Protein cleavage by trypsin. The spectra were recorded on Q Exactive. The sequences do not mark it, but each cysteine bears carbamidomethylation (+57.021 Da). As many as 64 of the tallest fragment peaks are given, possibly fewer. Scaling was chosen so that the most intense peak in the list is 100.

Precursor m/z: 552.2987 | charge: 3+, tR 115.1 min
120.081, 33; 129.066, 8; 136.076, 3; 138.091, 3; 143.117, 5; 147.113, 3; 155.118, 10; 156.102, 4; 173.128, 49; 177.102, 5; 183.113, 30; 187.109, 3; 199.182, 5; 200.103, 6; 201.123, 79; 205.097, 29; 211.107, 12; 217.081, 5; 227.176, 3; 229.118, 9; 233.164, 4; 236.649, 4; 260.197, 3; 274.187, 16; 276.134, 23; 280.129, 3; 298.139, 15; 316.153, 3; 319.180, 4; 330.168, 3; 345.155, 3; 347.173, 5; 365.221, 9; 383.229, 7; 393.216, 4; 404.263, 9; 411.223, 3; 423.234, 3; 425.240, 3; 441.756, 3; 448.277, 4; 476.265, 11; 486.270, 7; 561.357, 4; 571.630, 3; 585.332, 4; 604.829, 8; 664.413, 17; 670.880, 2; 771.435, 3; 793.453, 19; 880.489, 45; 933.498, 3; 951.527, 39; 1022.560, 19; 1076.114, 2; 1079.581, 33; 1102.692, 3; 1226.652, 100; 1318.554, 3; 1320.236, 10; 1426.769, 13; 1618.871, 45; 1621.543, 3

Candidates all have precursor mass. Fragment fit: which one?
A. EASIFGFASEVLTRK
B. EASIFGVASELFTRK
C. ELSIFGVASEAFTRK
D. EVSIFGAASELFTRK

EVSIFGAASELFTRK, listed as D. b and y ion matches: 2 for A, 7 for B, 3 for C and 13 for D.

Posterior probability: 0.99
Explained peaks:
  147.113 y1
  404.263 y3
  664.413 y5
  793.453 y6
  880.489 y7
  951.527 y8
  476.265 y8++
  1022.560 y9
  1079.581 y10
  1226.652 y11
  1426.769 y13
  229.118 b2
  316.153 b3
  604.829 y11-H2O++
  211.107 b2-H2O
  298.139 b3-H2O
  411.223 b4-H2O
  201.123 a2
  129.066 int. GA
  177.102 int. FG-CO
  187.109 int. VS
  200.103 int. GAA
  205.097 int. FG
  217.081 int. SE
  276.134 int. FGA
  330.168 int. SEL
  347.173 int. FGAA
  120.081 imm F